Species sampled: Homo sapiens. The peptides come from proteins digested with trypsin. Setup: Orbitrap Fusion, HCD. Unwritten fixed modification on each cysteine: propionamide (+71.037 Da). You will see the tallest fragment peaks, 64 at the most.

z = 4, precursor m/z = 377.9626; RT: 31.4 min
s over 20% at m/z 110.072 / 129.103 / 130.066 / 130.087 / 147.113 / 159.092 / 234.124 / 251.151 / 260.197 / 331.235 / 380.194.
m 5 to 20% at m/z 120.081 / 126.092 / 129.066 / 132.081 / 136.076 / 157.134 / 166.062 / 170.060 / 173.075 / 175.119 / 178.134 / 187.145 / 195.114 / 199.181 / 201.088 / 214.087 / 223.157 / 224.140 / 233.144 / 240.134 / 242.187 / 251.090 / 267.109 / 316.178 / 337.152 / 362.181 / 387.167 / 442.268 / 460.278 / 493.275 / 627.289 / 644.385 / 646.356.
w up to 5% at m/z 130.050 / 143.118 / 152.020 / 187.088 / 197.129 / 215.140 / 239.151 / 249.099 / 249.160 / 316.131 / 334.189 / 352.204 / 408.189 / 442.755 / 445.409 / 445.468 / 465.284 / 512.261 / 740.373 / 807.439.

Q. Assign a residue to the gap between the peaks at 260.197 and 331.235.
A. The gap comes to 71.038. The residue that fits is alanine (A), residue mass 71.037.

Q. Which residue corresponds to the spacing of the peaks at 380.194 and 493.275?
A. For a gap of 113.081, the match is leucine or isoleucine (L/I), with residue mass 113.084.

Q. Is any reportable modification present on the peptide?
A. No modification to report.

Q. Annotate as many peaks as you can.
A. 147.113 is y1 +K; 260.197 is y2 +L; 331.235 is y3 +A; 460.278 is y4 +E; 646.356 is y5 +W; 251.151 is b2 +LH; 380.194 is b3 +E; 493.275 is b4 +L; 129.103 is y1-H2O; 130.087 is y1-NH3; 242.187 is y2-H2O; 442.268 is y4-H2O; 442.755 is y7-H2O++; 362.181 is b3-H2O; 223.157 is a2; 465.284 is a4; 201.088 is internal EA; 249.099 is internal HE-H2O; 267.109 is internal HE; 316.131 is internal WE; 387.167 is internal WEA; 110.072 is H immonium; 159.092 is W immonium

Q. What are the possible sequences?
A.
1. LHELNQKWEALK (confidence 99%)